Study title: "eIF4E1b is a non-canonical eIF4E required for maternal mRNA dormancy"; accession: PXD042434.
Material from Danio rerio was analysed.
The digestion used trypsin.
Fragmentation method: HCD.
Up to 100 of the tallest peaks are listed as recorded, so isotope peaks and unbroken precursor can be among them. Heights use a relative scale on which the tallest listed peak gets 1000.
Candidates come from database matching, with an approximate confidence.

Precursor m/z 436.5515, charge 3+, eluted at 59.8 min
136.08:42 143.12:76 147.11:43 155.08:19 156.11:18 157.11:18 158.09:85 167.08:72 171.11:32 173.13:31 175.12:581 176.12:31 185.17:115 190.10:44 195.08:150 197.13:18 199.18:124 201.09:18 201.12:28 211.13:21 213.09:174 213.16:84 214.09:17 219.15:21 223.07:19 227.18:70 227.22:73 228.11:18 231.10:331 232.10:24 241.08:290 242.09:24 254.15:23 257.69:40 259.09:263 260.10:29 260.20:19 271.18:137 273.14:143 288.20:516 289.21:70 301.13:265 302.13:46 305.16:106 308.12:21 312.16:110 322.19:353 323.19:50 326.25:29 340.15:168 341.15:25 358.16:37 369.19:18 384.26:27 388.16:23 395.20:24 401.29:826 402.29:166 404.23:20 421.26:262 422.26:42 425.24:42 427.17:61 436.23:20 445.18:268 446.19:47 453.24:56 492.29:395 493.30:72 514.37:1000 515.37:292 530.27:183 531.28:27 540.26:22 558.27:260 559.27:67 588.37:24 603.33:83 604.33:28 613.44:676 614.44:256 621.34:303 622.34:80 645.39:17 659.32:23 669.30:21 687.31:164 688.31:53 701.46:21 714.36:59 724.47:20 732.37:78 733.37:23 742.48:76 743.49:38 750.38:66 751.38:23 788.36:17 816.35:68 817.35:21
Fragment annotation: y1 175.12 | y2 322.19 | y3 421.26 | y3(2+) 211.13 | y4 492.29 | y5 621.34 | y6 750.38 | b2 301.13 | b3 388.16 | b4 445.18 | b5 558.27 | b6 687.31 | b7 816.35 | y1-H2O 157.11 | y1-NH3 158.09 | y2-NH3 305.16 | y3-NH3 404.23 | y5-H2O 603.33 | y6-H2O 732.37 | b4-H2O 427.17 | b5-H2O 540.26 | b6-H2O 669.30 | a2 273.14 | a5 530.27 | a6 659.32 | a7 788.36 | internal YSG 308.12 | imm(Y) 136.08 | y1 iso1 176.12 | b2 iso1 302.13 | y2 iso1 323.19 | y3 iso1 422.26 | b4 iso1 446.19 | y4 iso1 493.30 | a5 iso1 531.28 | b5 iso1 559.27 | y5-H2O iso1 604.33 | y5 iso1 622.34 | b6 iso1 688.31 | y6-H2O iso1 733.37 | y6 iso1 751.38 | b7 iso1 817.35
Possible peptides:
- HYSGLEEAVFR - very strong
Elemental formula: C59H86N16O18
Theoretical neutral mass: 1306.6306 Da
Intensity explained: 39%
Bonds covered: 9 of 10
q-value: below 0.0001
From protein: T-complex protein 1 subunit theta isoform X1 (cct8, A0ACD6B7F7)
Protein positions: 21-31
Probably mixed in: EEVLILR/2 at m/z 436.27, with b2 259.09 | y2 288.20 | b3 358.16 | y3 401.29 | y4 514.37 | y5 613.44 | y6 742.48